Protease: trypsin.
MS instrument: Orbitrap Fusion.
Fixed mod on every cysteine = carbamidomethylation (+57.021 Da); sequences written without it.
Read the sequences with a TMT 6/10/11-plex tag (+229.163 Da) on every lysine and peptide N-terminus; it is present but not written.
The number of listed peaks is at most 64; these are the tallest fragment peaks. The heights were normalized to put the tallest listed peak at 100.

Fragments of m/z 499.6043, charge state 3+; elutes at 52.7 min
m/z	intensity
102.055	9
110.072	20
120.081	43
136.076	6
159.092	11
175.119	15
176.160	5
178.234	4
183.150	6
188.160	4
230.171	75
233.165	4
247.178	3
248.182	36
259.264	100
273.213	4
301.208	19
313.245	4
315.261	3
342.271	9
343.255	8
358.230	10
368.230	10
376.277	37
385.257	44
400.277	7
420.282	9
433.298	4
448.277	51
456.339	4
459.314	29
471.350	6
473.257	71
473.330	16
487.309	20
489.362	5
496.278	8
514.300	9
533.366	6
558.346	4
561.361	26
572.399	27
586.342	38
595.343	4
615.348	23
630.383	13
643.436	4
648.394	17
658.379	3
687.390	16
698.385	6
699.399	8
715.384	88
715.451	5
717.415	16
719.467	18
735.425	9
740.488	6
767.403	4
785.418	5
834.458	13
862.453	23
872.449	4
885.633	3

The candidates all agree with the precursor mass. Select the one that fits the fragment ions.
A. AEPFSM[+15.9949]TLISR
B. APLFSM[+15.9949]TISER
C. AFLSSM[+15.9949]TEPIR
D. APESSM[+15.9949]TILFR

C, that is, AFLSSM[+15.9949]TEPIR. b and y ion matches: 2 for A, 2 for B, 9 for C and 2 for D.

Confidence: high
Assignments:
mz,ion
175.119,y1+
385.257,y3+
514.300,y4+
615.348,y5+
301.208,b1+
448.277,b2+
561.361,b3+
648.394,b4+
735.425,b5+
368.230,y3-NH3+
698.385,y6-CH4SO+
785.418,y7-CH4SO+
872.449,y8-CH4SO+
630.383,b4-H2O+
717.415,b5-H2O+
273.213,a1+
420.282,a2+
533.366,a3+
102.055,immonium E
120.081,immonium F
230.171,cleaved tag